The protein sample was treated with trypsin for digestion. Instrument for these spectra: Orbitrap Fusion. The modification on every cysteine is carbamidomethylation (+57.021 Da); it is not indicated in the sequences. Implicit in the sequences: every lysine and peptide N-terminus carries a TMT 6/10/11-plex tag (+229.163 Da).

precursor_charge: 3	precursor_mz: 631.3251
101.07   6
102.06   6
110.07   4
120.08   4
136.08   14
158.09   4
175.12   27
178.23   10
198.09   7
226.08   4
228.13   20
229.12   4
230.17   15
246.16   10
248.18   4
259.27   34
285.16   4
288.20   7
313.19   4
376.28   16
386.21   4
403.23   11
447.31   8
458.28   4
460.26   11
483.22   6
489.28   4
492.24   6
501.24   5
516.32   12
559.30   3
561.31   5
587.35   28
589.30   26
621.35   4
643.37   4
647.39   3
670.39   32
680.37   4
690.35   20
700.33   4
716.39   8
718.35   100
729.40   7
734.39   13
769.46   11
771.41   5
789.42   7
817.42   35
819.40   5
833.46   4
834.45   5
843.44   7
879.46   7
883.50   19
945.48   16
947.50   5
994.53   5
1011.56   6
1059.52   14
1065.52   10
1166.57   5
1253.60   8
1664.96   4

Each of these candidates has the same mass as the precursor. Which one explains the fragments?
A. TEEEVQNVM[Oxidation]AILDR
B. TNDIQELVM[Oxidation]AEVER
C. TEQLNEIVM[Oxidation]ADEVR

A fits best. Compare the matched b and y ions: 13 for A, 2 for B and 4 for C.

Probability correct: 0.99
Labelled peaks: Q immonium = 101.07; E immonium = 102.06; y1-NH3 = 158.09; y1 = 175.12; int(VQ) = 228.13; int(EV) = 229.12; cleaved tag = 230.17; y3-NH3 = 386.21; y3 = 403.23; b2 = 460.26; y4 = 516.32; a3 = 561.31; y5 = 587.35; b3 = 589.30; y6-CH4SO = 670.39; a4 = 690.35; b4-H2O = 700.33; b4 = 718.35; y6 = 734.39; y7-CH4SO = 769.46; a5 = 789.42; b5 = 817.42; y7 = 833.46; y8-CH4SO = 883.50; b6 = 945.48; y8 = 947.50; y9-CH4SO = 1011.56; b7 = 1059.52